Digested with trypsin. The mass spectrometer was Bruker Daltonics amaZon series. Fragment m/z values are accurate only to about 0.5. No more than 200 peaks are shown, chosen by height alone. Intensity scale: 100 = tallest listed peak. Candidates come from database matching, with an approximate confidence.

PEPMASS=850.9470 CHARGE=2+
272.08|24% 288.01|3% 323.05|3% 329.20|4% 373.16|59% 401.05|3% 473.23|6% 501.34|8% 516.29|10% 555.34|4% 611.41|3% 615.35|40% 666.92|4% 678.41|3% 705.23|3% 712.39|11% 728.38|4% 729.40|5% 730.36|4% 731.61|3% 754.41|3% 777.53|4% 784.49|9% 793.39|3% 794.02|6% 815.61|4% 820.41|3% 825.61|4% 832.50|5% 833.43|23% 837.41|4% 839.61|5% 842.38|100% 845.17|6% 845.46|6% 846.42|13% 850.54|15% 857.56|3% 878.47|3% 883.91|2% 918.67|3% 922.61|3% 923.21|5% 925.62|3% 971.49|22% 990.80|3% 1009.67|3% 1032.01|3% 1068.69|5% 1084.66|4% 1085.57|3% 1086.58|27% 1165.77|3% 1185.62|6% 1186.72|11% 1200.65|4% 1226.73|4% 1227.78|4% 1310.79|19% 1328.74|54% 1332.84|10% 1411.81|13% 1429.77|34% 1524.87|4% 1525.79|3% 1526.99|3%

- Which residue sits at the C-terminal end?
  Arginine, i.e. R.

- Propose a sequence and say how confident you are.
  DGPVFTLDQINKTPR
P(correct): 0.99
Alternatives: none

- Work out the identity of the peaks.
  272.08: y2; 373.16: y3; 501.34: y4; 516.29: b5; 615.35: y5; 666.92: y11(2+); 712.39: b7-H2O; 728.38: y6; 730.36: b7; 784.49: y14-H2O(2+); 842.38: precursor-H2O(2+); 845.46: b8; 971.49: y8; 1068.69: b10-H2O; 1084.66: y9; 1085.57: y9 isotope; 1086.58: b10; 1185.62: y10; 1200.65: b11; 1310.79: b12-H2O; 1328.74: b12; 1332.84: y11; 1411.81: b13-H2O; 1429.77: b13

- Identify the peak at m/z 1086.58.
  The peak at m/z 1086.58 belongs to b10, i.e. the first 10 residues (DGPVFTLDQI), charge 1+.